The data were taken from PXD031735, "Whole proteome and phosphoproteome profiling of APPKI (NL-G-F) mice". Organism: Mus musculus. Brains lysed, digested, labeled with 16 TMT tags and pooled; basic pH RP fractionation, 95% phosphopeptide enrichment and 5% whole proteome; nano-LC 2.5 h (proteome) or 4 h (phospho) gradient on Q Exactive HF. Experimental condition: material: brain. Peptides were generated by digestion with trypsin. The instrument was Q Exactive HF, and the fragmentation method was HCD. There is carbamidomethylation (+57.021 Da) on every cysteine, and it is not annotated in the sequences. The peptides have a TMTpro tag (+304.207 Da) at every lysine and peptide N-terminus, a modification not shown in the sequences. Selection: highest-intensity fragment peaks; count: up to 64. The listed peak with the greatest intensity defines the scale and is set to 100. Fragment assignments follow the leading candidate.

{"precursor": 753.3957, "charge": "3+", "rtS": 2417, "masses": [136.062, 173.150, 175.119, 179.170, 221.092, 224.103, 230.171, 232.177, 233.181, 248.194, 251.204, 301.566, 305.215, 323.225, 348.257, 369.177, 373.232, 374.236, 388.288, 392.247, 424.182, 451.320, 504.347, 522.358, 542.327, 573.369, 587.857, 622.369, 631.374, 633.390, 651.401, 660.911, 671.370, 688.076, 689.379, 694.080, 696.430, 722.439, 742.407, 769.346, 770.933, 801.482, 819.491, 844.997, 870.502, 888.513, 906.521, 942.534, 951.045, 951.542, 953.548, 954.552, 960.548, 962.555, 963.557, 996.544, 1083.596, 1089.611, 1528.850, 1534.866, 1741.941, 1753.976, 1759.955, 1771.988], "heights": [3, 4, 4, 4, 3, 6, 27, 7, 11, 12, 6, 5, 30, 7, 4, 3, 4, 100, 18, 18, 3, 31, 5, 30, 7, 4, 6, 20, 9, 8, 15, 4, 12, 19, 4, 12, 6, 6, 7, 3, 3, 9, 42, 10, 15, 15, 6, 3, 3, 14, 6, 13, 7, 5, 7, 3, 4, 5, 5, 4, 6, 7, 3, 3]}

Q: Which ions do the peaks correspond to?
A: 305.215 is intact tag | 369.177 is PAEA internal | 451.320 is y1 | 504.347 is y2-H2O | 522.358 is y2 | 542.327 is b3-H3PO4 | 587.857 is b6-H3PO4^2 | 633.390 is y3-H2O | 651.401 is y3 | 660.911 is y7-H3PO4^2 | 671.370 is b4-H3PO4 | 696.430 is y8-H3PO4^2 | 722.439 is y4 | 742.407 is b5-H3PO4 | 769.346 is b4 | 801.482 is y5-H2O | 819.491 is y5 | 844.997 is y11-H3PO4^2 | 888.513 is y6-H3PO4

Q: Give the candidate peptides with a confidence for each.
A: S[Phospho]PAEAKS[Phospho]PAEAK, 99%